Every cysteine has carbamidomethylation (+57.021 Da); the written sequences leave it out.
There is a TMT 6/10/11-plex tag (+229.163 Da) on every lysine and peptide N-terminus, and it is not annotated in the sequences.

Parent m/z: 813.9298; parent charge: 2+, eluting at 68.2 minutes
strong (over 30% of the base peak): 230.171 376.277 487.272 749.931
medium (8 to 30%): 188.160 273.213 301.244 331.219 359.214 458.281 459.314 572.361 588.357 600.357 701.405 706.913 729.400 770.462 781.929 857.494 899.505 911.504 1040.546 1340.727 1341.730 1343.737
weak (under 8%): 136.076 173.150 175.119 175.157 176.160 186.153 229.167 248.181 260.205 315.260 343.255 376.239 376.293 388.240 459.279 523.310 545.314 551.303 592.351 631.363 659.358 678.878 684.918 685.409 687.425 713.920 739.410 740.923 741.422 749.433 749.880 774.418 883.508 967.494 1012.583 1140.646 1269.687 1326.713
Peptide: EQLEM[Oxidation]VEM[Oxidation]K
Certainty: high
Modifications: oxidation on M5 and oxidation on M8
Formula: C63[13C]8H121N13[15N]2O23S2
Matched intensity: 52%
Backbone bonds with an ion: 6 of 8
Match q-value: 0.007
Species: Mus musculus
Observed mass: 1625.845 Da
Order taken from the database: M5-E7
Ion assignments: {"whole tag": 230.171, "a1": 331.219, "b1": 359.214, "y1": 376.277, "a2": 459.279, "y2-CH4SO": 459.314, "b2": 487.272, "y2": 523.310, "a3": 572.361, "y3-CH4SO": 588.357, "b3": 600.357, "y4-CH4SO": 687.425, "a4": 701.405, "b4": 729.400, "precursor-CH4SO++": 781.929, "b6-CH4SO": 911.504, "b7-CH4SO": 1040.546}

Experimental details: The sample was taken from Mus musculus. Recorded for this sample: material: spinal cord, Triton X-100 insoluble fraction; extract: 0.5% Triton X-100 insoluble fraction. Digested with trypsin. Instrument = Orbitrap Fusion Lumos.